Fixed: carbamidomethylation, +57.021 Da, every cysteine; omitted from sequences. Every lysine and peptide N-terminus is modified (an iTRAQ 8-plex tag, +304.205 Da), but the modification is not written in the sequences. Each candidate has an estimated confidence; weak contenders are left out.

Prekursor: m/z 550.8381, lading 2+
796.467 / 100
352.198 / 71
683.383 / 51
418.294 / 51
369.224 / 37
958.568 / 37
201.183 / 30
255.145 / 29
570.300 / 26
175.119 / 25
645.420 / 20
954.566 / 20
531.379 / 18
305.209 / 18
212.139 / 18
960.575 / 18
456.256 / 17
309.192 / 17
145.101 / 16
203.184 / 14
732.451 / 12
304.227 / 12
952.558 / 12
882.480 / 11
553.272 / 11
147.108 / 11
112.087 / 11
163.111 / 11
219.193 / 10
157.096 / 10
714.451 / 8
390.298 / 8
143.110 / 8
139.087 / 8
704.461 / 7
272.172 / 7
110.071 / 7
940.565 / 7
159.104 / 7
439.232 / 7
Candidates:
#1 LLNSPPR (0.95)
PTMs: only the fixed ones
Formula: C42[13C]7H85N14[15N]O13
Theoretical neutral mass: 1099.6656 Da
Matched intensity: 51%
Cleavages seen: 6 of 6
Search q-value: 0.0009
Neutral mass: 1099.662 Da
Residues the ladder does not order: none
Peak identities:
R-NH3 immonium	112.087
y1	175.119
y2-NH3	255.145
y2	272.172
y3-NH3	352.198
y3	369.224
a1	390.298
b1	418.294
y4-NH3	439.232
y4	456.256
b2	531.379
y5-NH3	553.272
y5	570.300
b3	645.420
y6	683.383
a4	704.461
b4-H2O	714.451
b4	732.451

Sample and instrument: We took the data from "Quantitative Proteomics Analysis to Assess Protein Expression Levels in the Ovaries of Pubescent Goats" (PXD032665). Material from Capra hircus was analysed. Digestion protease: trypsin. Recorded on Q Exactive HF.